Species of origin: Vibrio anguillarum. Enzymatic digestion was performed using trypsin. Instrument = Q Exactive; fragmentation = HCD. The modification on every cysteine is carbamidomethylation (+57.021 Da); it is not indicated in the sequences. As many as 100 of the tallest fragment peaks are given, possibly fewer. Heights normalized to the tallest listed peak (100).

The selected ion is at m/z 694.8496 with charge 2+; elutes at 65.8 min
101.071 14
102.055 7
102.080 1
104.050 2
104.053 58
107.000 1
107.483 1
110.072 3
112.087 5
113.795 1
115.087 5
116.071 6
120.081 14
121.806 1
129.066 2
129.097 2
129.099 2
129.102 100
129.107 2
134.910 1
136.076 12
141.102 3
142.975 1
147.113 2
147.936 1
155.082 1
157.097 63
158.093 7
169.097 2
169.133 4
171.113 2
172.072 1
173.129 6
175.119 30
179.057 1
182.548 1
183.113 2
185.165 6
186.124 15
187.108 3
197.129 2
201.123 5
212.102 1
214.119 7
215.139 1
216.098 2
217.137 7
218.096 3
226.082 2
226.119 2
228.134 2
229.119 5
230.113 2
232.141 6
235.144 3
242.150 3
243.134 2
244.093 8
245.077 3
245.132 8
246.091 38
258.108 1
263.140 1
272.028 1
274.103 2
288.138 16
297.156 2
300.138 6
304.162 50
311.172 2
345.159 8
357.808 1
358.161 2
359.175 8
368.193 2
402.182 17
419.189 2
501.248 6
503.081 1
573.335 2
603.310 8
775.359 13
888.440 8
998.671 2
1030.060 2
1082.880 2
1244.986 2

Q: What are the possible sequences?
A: [Carbamyl]-IMNVLGDAIDER (good, 90%)

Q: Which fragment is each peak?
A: a1 129.102, b1 157.097, imm. M 104.053, y2 304.162, int. MN 246.091, y1 175.119, b3 402.182, b2 288.138, int. NV-CO 186.124, y7 775.359, y8 888.440, int. MNV 345.159, y5 603.310, int. GDA 244.093, int. NV 214.119, y1-NH3 158.093, imm. E 102.055, b4 501.248, imm. R-NH3 112.087, int. ID-CO 201.123, int. ID 229.119, int. DE 245.077, int. MN-CO 218.096, int. IDE 358.161, y3 419.189, int. LG 171.113

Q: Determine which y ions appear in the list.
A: y1, y2, y3, y5, y7 and y8.

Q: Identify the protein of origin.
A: ATP synthase subunit beta (atpD, A0A191W7F8), residues 88 to 99.

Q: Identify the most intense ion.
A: The ion observed at m/z 129.102 is a1. It represents the first residue (I), charge 1+, minus CO.